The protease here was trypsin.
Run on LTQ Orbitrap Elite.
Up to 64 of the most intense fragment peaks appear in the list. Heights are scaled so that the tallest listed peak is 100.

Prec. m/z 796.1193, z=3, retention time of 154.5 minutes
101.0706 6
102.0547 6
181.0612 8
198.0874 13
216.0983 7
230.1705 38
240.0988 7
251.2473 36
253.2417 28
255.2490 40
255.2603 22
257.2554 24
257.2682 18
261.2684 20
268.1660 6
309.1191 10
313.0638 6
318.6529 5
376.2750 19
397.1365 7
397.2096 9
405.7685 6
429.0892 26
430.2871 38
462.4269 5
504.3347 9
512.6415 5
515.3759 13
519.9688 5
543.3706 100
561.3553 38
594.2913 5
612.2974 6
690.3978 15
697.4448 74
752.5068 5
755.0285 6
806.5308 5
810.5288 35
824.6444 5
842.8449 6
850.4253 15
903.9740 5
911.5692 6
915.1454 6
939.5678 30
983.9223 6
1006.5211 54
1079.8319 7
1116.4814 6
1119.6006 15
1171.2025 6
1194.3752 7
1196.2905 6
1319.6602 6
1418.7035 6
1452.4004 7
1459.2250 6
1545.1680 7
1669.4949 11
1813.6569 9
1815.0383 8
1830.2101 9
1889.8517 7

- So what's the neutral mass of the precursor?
  Multiplying (m/z − 1.00728) by 3 gives a neutral mass of 2385.336 Da.

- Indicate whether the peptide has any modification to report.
  Yes. Modification(s): a TMT 6/10/11-plex tag on the N-terminus, carbamidomethylation on C14 and a TMT 6/10/11-plex tag on K18.

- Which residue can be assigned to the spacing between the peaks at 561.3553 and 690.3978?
  Here the gap is 129.0425, a match for glutamate (E) with its residue mass of 129.0426.

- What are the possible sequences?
  (+229.16)-TVIPGLEQSLIGVC(+57.02)EGQK(+229.16)
Match probability: 99%
Could also be: none in contention

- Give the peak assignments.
  - 376.2750: y1
- 504.3347: y2
- 561.3553: y3
- 690.3978: y4
- 850.4253: y5
- 1006.5211: y7
- 1119.6006: y8
- 430.2871: b2
- 543.3706: b3
- 697.4448: b5
- 810.5288: b6
- 939.5678: b7
- 515.3759: a3
- 198.0874: internal QS-H2O
- 216.0983: internal QS
- 268.1660: internal IPG
- 397.2096: internal PGLE
- 612.2974: internal PGLEQS
- 101.0706: immonium Q
- 102.0547: immonium E
- 230.1705: intact tag